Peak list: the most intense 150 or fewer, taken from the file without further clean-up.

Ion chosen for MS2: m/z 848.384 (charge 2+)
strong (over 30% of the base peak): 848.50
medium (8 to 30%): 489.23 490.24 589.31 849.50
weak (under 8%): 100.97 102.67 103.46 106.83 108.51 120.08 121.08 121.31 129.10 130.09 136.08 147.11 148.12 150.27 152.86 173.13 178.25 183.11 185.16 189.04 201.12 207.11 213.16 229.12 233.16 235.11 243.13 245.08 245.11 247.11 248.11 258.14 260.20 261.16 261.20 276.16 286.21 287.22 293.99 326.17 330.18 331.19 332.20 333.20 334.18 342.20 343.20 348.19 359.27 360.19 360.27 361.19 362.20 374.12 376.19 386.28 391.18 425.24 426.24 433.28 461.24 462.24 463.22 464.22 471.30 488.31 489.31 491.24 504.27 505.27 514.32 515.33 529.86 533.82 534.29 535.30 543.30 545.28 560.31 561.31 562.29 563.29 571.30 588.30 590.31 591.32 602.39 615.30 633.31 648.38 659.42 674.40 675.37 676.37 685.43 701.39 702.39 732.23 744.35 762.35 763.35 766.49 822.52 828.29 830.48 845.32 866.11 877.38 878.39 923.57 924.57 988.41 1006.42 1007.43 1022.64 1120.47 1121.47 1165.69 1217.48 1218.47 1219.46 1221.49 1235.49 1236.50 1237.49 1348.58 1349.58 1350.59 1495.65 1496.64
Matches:
#1 LSFLDNEDEELDEK (99%)
Modifications: none
Calculated mass: 1694.7523 Da
Intensity explained: 12%
Bond coverage: 12 of 13
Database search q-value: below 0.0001
Neutral mass: 1694.753 Da
Order not shown by the fragments: L1-S2
Matched peaks:
* 120.08 = immonium F
* 1235.49 = y_10+
* 330.18 = b_3-H2O+
* 1236.50 = y_10+ isotope
* 147.11 = y_1+
* 1120.47 = y_9+
* 877.38 = y_7+
* 391.18 = y_3+
* 1348.58 = y_11+
* 201.12 = b_2+
* 504.27 = y_4+
* 276.16 = y_2+
* 1006.42 = y_8+
* 258.14 = y_2-H2O+
* 173.13 = a_2+
* 633.31 = y_5+
* 1121.47 = y_9+ isotope
* 1349.58 = y_11+ isotope
* 129.10 = y_1-H2O+
* 762.35 = y_6+
* 348.19 = b_3+
* 878.39 = y_7+ isotope
* 183.11 = b_2-H2O+
* 1007.43 = y_8+ isotope
* 1218.47 = y_10-NH3+
* 331.19 = b_3-H2O+ isotope
* 1495.65 = y_12+
* 121.08 = immonium F isotope
* 1350.59 = y_11+ 2nd isotope
* 1237.49 = y_10+ 2nd isotope
* 130.09 = y_1-NH3+
* 988.41 = y_8-H2O+
* 763.35 = y_6+ isotope
* 744.35 = y_6-H2O+
* 1217.48 = y_10-H2O+
* 1496.64 = y_12+ isotope
* 615.30 = y_5-H2O+
* 148.12 = y_1+ isotope
* 505.27 = y_4+ isotope

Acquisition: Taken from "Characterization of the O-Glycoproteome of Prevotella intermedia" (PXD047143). The specimen is from Prevotella intermedia ATCC 25611 = DSM 20706. Experimental condition: strain: ATCC 25611. Proteolysis: trypsin. The experiment used Orbitrap Fusion Lumos as its mass spectrometer.